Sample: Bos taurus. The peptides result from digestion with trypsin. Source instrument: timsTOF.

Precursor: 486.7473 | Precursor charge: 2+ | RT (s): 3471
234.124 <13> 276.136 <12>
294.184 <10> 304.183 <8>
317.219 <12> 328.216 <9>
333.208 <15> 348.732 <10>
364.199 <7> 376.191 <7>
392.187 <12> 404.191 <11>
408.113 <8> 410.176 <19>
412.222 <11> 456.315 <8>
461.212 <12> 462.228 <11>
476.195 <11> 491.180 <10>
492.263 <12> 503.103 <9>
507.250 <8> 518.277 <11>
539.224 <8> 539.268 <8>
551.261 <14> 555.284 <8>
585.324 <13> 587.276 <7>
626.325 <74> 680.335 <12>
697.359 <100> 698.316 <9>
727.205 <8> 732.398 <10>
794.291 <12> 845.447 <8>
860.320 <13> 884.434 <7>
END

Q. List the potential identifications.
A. {"AGFAANFFK": "very strong, 99%"}

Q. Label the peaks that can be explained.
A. b3 = 276.14 | y2 = 294.18 | internal-FAAN = 404.19 | y4 = 555.28 | y5 = 626.33 | y6-NH3 = 680.34 | y6 = 697.36 | y8-NH3 = 884.43

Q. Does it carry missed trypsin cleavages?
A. The peptide contains none.

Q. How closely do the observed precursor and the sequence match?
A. The computed m/z is 486.7505; the error is therefore -6.6 ppm.

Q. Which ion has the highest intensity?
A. For m/z 697.359, the assignment is y6: the last 6 residues (AANFFK), charge 1+.